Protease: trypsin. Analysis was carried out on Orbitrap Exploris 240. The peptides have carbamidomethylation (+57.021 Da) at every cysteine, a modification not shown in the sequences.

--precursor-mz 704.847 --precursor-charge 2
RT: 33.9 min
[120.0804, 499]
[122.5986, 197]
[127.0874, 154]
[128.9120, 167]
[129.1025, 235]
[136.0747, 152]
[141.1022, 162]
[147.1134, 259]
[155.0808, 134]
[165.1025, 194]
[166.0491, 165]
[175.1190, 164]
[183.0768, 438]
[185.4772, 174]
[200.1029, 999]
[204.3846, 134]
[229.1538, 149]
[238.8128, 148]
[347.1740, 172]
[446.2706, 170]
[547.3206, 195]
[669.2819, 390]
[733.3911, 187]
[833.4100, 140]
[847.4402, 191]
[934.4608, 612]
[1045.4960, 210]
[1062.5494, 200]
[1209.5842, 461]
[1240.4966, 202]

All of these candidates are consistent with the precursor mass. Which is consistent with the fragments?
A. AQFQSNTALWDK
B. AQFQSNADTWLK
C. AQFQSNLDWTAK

AQFQSNADTWLK, labeled B. The counts of b and y ions that match are 7 for A, 9 for B and 7 for C.

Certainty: high, 99%
What each peak is: [(147.1134, "y1"), (446.2706, "y3"), (547.3206, "y4"), (733.3911, "y6"), (847.4402, "y7"), (934.4608, "y8"), (1209.5842, "y10"), (200.1029, "b2"), (347.1740, "b3"), (129.1025, "y1-18"), (1045.4960, "y9-17"), (183.0768, "b2-17"), (120.0804, "Imm-F")]